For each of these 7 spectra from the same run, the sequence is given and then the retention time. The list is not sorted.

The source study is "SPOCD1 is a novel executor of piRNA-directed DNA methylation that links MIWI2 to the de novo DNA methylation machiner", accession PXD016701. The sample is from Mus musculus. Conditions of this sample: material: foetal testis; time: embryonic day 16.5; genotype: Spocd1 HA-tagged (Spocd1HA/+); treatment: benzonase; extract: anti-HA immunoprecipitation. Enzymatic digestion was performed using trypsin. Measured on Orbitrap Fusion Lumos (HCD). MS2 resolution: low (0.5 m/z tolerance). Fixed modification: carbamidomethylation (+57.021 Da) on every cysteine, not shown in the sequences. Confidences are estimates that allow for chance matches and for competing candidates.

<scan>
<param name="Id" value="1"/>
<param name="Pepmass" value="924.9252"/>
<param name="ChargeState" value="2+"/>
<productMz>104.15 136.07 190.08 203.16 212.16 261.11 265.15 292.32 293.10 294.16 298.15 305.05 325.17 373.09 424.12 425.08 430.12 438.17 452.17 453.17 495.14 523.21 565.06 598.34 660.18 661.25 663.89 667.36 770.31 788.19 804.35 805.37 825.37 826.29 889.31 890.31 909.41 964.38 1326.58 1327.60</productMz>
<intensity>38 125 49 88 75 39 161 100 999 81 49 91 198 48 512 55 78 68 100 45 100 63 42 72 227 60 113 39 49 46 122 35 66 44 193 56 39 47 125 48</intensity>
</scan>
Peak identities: y5 660.18, y6 788.19, y7 889.31, b2 293.10, b3 424.12, a2 265.15, a4 495.14, y11++ or b11++ 663.89, y11 or b11 1326.58, Imm-M 104.15, b3 isotope 425.08, y5 isotope 661.25, y7 isotope 890.31
Assignment: YEMVPNLITQHCACI (0.99)
RT: 105.6 min

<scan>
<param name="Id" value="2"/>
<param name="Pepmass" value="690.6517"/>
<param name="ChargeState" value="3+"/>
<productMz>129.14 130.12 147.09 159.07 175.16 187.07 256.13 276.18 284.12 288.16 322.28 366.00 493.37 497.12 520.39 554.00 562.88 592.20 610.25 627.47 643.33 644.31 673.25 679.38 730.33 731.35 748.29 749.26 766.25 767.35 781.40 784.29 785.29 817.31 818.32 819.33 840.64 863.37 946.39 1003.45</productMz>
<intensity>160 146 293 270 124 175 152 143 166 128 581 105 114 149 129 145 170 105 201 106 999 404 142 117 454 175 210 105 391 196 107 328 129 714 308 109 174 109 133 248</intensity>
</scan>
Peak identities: y1 175.16, y2 288.16, y5 643.33, y5++ 322.28, y6 730.33, y7 817.31, y8 946.39, y9 1003.45, b4 497.12, b5 610.25, b7 784.29, b10++ 562.88, b11++ 627.47, y9-H2O++ 493.37, b5-H2O 592.20, b7-H2O 766.25, b8-H2O 863.37, Imm-W 159.07, y5 isotope 644.31, y6 isotope 731.35, b7-H2O isotope 767.35, b7 isotope 785.29, y7 isotope 818.32
Assignment: ETEHISSPWGESSPEELR (0.99)
RT: 78.7 min

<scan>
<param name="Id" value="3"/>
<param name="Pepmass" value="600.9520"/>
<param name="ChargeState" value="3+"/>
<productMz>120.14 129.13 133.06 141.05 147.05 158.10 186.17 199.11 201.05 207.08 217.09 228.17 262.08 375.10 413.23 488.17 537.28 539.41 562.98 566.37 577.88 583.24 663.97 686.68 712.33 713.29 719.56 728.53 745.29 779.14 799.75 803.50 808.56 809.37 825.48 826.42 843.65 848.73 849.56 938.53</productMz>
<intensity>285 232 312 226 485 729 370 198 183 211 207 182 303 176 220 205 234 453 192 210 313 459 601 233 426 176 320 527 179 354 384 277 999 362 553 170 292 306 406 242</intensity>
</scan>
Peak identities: y1 147.05, y2 262.08, y3 375.10, y4 488.17, y6 712.33, y7 825.48, y7++ 413.23, y8 938.53, y10++ 577.88, y12++ 663.97, y13++ 728.53, y14++ 808.56, y14+++ 539.41, y15+++ 562.98, b2 186.17, y1-H2O 129.13, a2 158.10, y6 isotope 713.29, y7 isotope 826.42
Assignment: NACEGDSELLSHLLDK (0.99)
RT: 95.9 min

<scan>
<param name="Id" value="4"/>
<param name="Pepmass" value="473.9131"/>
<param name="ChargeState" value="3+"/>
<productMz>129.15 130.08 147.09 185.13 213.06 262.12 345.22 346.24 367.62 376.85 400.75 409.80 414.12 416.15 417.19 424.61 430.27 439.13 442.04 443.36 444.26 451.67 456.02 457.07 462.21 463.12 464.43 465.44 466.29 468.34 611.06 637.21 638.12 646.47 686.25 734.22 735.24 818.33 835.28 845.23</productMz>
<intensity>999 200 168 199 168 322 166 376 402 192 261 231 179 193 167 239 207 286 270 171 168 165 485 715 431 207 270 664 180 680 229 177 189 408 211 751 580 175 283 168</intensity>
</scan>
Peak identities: y1 147.09, y4 462.21, y8++ 424.61, y11++ 611.06, y12++ 646.47, b4 457.07, y1-H2O 129.15, b12++ or y12-H2O++ 637.21
Assignment: KAKEDSGNKPMSK (0.99)
RT: 23.3 min

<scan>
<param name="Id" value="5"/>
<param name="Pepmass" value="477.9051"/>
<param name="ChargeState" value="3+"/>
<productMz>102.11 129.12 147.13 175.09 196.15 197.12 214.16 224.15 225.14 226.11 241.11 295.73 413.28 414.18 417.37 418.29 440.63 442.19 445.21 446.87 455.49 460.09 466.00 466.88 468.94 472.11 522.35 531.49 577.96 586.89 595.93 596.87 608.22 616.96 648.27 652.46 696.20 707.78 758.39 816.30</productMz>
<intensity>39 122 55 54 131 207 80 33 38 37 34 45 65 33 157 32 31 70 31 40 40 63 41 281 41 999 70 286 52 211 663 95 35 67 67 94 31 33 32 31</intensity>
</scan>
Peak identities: y1 175.09, y4++ 295.73, y6++ 417.37, y7++ 466.88, y8++ 531.49, y9++ 595.93, y10++ 652.46, y3-NH3 445.21, y9-H2O++ 586.89, b2-H2O 224.15, b2-NH3 225.14, a2 214.16, parent-H2O+++ 472.11
Assignment: QIEEVNEQMRR (0.99)
RT: 47.2 min

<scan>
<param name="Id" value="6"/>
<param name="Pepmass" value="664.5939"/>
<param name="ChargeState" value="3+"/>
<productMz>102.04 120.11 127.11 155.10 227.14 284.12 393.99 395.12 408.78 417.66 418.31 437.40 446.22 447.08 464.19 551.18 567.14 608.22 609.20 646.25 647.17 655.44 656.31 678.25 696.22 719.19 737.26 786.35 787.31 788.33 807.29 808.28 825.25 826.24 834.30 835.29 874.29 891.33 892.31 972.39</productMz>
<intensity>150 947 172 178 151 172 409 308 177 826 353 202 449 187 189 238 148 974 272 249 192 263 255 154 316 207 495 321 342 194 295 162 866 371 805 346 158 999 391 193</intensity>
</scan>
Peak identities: y3 464.19, y4 551.18, y5 608.22, y6 737.26, y7 834.30, y7++ 417.66, y8 891.33, y8++ 446.22, b5 567.14, b5++ 284.12, b6 696.22, b7 825.25, b8 972.39, y6-H2O 719.19, y8-NH3 874.29, b6-H2O 678.25, b7-H2O 807.29, a1 102.04, Imm-F 120.11, y5 isotope 609.20, b7 isotope 826.24, y7 isotope 835.29, y8 isotope 892.31
Assignment: EHQDGEEFEGPEGSCER (0.99)
RT: 50.2 min

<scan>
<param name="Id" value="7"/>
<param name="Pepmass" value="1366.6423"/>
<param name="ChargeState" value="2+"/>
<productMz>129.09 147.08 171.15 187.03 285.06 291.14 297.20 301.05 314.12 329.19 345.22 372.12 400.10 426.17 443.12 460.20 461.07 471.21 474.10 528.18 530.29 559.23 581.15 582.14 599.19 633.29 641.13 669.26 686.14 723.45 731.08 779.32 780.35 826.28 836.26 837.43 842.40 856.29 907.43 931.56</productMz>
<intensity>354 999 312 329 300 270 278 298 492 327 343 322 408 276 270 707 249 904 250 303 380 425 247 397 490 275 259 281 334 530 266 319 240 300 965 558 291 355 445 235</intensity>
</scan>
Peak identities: y1 147.08, y3 345.22, y4 460.20, y5 559.23, y7 779.32, y8 836.26, y9 907.43, b2 187.03, b4 400.10, b5 471.21, b6 599.19, b7 686.14, y1-H2O 129.09, b6-H2O 581.15, b6-NH3 582.14, b7-NH3 669.26, b9-H2O 856.29, a4 372.12, a5 443.12, y4 isotope 461.07, y8 isotope 837.43
Assignment: ADVNAQSSTGNTALTYACAGGYVDVVK (0.99)
RT: 97.4 min